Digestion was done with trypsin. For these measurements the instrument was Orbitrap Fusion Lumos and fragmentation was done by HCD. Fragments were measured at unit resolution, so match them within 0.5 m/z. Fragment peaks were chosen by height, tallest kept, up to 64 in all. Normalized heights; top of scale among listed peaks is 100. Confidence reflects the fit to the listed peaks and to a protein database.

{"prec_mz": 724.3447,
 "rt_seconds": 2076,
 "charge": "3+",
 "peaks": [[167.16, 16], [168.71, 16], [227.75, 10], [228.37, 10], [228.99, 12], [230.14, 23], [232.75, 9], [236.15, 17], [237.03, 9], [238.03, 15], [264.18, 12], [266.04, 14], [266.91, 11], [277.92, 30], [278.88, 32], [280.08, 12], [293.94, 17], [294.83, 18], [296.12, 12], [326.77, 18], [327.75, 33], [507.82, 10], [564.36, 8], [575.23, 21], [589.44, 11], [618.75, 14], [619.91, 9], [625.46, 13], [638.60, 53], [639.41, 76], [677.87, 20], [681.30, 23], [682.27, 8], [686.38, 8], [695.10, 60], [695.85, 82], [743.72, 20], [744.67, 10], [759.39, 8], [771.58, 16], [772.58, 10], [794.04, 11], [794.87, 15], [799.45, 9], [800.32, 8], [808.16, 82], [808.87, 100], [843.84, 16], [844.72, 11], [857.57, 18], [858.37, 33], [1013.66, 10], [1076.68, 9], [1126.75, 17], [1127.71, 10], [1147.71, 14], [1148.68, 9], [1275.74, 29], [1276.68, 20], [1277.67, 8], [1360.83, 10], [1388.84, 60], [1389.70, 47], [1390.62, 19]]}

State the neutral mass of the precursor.
Neutral mass: 2170.012 Da; formula: (m/z − 1.00728) × 3.

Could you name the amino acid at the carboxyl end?
That is phenylalanine (F).

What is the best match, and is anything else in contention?
VYAGNEHPHAAQLPEVYEF, 99%

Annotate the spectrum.
b(15)²⁺: 808.16
b(13): 1388.84
b(13)²⁺: 695.10
b(12)²⁺: 638.60
b(13) iso1: 1389.70
b(12): 1275.74
b(12) iso1: 1276.68
b(14)²⁺: 743.72
b(16)²⁺: 857.57
b(7): 771.58
b(11): 1147.71
b(7) iso1: 772.58
b(10): 1076.68
b(11) iso1: 1148.68
y(5): 686.38

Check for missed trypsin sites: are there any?
No.

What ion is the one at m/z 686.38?
At m/z 686.38: y(5), corresponding to the last 5 residues (EVYEF), charge 1+.

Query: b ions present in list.
b7, b10, b11, b12, b13, b14, b15 and b16.

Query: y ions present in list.
y5.